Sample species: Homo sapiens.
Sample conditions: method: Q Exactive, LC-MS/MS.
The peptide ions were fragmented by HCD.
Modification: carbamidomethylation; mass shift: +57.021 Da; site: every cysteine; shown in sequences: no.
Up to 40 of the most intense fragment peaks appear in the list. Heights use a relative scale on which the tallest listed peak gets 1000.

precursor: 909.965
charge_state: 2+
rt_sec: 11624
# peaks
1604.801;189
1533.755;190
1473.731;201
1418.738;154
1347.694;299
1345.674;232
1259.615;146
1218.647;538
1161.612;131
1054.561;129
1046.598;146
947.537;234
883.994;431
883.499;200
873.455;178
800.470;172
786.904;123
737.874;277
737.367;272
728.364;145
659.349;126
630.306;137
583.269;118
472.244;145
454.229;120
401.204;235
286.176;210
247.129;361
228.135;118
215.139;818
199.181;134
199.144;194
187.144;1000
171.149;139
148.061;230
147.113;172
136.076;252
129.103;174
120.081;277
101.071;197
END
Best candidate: TLADAEGDVFRGLQVVE
Confidence: almost certain, 99%
Molecular formula: C79H127N21O28 | Bonds covered: 13 of 16 | Protein match: Methylmalonate-semialdehyde/malonate-semialdehyde dehydrogenase [acylating], mitochondrial (ALDH6A1, Q02252) | Protein positions: 130-146 | Species: Homo sapiens | Observed mass: 1817.915 Da | Order not shown by the fragments: T1-L2, R11-L13
Assigned peaks: imm Q at 101.071 | imm F at 120.081 | y1 at 148.061 | internal-VV-CO at 171.149 | a2 at 187.144 | internal-VV at 199.144 | b2 at 215.139 | internal-QV at 228.135 | y2 at 247.129 | b3 at 286.176 | b4 at 401.204 | b5-H2O at 454.229 | b5 at 472.244 | b6-H2O at 583.269 | b14-H2O^2 at 728.364 | b14^2 at 737.367 | b14^2 13C at 737.874 | b15^2 at 786.904 | y7 at 800.470 | y8 at 947.537 | y9 at 1046.598 | y10 at 1161.612 | y11 at 1218.647 | b13 at 1345.674 | y12 at 1347.694 | y13 at 1418.738 | b14 at 1473.731 | y14 at 1533.755 | y15 at 1604.801